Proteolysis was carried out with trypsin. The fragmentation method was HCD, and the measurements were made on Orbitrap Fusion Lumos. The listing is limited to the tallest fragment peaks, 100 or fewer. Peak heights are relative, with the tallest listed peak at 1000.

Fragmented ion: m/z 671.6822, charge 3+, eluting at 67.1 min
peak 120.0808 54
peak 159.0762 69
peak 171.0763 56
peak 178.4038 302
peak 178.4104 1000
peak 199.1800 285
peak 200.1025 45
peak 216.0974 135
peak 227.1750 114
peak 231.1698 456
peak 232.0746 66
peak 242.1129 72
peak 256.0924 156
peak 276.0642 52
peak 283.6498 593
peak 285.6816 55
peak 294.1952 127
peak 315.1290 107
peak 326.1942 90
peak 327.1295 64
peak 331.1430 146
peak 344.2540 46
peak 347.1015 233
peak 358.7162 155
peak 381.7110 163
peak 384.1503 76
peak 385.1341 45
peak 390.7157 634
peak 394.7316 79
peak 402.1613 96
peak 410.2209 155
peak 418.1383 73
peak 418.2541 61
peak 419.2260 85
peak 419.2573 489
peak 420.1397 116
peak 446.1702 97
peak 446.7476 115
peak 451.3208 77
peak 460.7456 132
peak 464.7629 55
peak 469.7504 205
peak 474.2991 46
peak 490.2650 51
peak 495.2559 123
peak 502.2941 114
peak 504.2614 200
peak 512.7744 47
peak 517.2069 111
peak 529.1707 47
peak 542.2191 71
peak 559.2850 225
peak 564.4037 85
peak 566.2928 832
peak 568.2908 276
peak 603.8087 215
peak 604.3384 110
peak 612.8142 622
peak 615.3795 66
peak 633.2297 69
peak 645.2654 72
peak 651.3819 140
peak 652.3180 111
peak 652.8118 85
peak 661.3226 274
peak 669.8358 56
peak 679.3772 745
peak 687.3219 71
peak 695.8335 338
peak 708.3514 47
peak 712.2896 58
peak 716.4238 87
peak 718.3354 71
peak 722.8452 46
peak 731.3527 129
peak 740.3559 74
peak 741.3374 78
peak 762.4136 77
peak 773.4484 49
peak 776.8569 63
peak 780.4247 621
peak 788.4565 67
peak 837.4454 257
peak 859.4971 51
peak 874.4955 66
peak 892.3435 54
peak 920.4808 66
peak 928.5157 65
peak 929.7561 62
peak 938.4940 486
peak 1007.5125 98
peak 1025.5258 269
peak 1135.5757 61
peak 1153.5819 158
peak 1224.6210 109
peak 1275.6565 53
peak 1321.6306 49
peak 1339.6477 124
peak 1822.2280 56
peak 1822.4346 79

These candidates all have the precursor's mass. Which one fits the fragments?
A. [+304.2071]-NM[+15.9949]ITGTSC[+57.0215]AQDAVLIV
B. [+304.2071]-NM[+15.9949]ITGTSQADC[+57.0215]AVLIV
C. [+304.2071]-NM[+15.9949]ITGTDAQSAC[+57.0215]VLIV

The answer is B, [+304.2071]-NM[+15.9949]ITGTSQADC[+57.0215]AVLIV. Matched fragment ions of the b and y series: 9 for A, 12 for B and 9 for C.

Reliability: 99%
Fragment matches: 231.1698 y2, 315.1290 internal QAD, 331.1430 internal C[+57.0215]AV, 344.2540 y3, 347.1015 internal ADC[+57.0215], 402.1613 internal SQAD, 418.1383 internal ADC[+57.0215]A, 419.2573 b1, 446.1702 internal DC[+57.0215]AV, 502.2941 b2-CH4SO, 566.2928 b2, 615.3795 b3-CH4SO, 651.3819 a3, 679.3772 b3, 716.4238 b4-CH4SO, 762.4136 b4-H2O, 773.4484 b5-CH4SO, 780.4247 b4, 837.4454 b5, 874.4955 b6-CH4SO, 920.4808 b6-H2O, 938.4940 b6, 1007.5125 b7-H2O, 1025.5258 b7, 1135.5757 b8-H2O, 1153.5819 b8, 1224.6210 b9, 1275.6565 b10-CH4SO, 1321.6306 b10-H2O, 1339.6477 b10